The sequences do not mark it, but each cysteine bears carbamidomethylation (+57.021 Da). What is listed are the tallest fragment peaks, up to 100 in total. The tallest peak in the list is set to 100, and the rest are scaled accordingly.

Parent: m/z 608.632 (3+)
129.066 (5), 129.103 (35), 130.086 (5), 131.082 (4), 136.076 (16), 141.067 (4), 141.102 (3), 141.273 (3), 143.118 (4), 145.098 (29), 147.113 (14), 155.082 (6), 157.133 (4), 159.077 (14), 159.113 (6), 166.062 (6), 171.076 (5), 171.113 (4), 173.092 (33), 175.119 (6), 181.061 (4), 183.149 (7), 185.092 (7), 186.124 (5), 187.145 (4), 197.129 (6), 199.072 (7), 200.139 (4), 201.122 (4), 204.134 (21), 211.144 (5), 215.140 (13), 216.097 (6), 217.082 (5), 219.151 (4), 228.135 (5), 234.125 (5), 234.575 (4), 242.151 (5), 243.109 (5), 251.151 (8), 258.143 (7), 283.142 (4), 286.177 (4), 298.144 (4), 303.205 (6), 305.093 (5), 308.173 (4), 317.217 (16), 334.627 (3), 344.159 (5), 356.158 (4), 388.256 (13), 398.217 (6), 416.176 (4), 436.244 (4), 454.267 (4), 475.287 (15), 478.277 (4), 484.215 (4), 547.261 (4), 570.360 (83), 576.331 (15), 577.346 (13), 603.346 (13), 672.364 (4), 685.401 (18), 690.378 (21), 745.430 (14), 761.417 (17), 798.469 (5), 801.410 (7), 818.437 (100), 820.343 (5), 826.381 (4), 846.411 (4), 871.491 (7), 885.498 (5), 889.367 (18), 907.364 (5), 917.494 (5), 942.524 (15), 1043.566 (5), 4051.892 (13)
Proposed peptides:
#1 TALTCGSESVGANTSALGK (almost certain, 99%)
Modified residues: only the fixed ones; Chemical formula: C73H126N22O30S; Bonds covered: 11 of 18; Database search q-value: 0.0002; Protein's organism: Verticillium dahliae; Observed mass: 1822.874 Da
Fragment matches: int GA = 129.066, y1-H2O = 129.103, y1-NH3 = 130.086, int SA-CO = 131.082, int SA-H2O = 141.067, int LG-CO = 143.118, a2 = 145.098, y1 = 147.113, b2-H2O = 155.082, int SA = 159.077, y3(2+) = 159.113, int LG = 171.113, b2 = 173.092, y2-H2O = 186.124, int LT-CO = 187.145, int LT-H2O = 197.129, int SE-H2O = 199.072, y2 = 204.134, int LT = 215.140, int NT = 216.097, int SE = 217.082, int VGA = 228.135, int ALG = 242.151, int GAN = 243.109, b3 = 286.177, int CGS = 305.093, y3 = 317.217, int GANT = 344.159, y4 = 388.256, y5 = 475.287, y6 = 576.331, y7-H2O = 672.364, y7 = 690.378, y8 = 761.417, y9-NH3 = 801.410, y9 = 818.437, b9-H2O = 889.367

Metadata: Sample source (organism): Verticillium dahliae JR2. The sample: strain: JR2; material: mycelium; medium: potato dextrose medium; time: 72 h growth; extract: GFP-Trap affinity pull-down. The peptides result from digestion with trypsin. The mass spectrometer used for acquisition was Q Exactive HF. Multiply charged fragments may be listed at their singly charged m/z, since the data were charge-deconvoluted.